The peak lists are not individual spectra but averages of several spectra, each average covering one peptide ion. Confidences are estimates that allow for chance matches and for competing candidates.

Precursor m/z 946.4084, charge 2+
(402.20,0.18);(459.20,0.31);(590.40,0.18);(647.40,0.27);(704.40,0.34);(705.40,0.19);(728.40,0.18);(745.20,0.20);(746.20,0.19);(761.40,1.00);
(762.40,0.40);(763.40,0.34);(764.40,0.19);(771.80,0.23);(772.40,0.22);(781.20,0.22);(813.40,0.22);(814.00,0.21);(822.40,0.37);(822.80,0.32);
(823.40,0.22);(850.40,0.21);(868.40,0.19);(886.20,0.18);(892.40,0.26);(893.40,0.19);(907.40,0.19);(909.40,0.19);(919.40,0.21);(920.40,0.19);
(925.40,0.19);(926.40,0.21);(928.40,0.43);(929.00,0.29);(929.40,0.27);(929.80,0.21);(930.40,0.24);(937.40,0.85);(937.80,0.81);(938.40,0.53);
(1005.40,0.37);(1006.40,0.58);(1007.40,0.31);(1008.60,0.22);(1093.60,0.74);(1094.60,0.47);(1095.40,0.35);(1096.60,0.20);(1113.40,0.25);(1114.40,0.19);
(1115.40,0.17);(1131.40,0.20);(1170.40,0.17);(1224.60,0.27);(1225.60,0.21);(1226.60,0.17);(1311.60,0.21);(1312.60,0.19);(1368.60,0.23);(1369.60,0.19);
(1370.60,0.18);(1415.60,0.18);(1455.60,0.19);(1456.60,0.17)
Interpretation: TFTSSGSMSGGMGGGMGGGIR
Reliability: 99%
Modifications: none | Elemental formula: C74H122N24O28S3 | Calculated mass: 1890.8023 Da | Share of listed intensity explained: 54% | Cleavages seen: 15 of 20 | Residues whose order the peaks leave open: T1-F2, G18-R21
Peak identities: 402.20 y4 | 459.20 y5 | 590.40 y6 | 647.40 y7 | 704.40 y8 | 761.40 y9 | 892.40 y10 | 1006.40 y12 | 1093.60 y13 | 1224.60 y14 | 1311.60 y15 | 1368.60 y16 | 1455.60 y17 | 728.40 y17++ | 771.80 y18++ | 822.40 y19++ | 1131.40 b12 | 868.40 b9-H2O | 925.40 b10-H2O | 1113.40 b12-H2O | 1170.40 b13-H2O | 1415.60 b16-H2O | 937.40 precursor-H2O++ | 705.40 y8 M+1 | 762.40 y9 M+1 | 1007.40 y12 M+1 | 1094.60 y13 M+1 | 1114.40 b12-H2O M+1 | 1225.60 y14 M+1 | 1312.60 y15 M+1 | 1369.60 y16 M+1 | 1456.60 y17 M+1

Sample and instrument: This one is from Danio rerio. MS/MS fragmentation: CID. Low-resolution MS/MS; allow 0.5 m/z on fragment masses.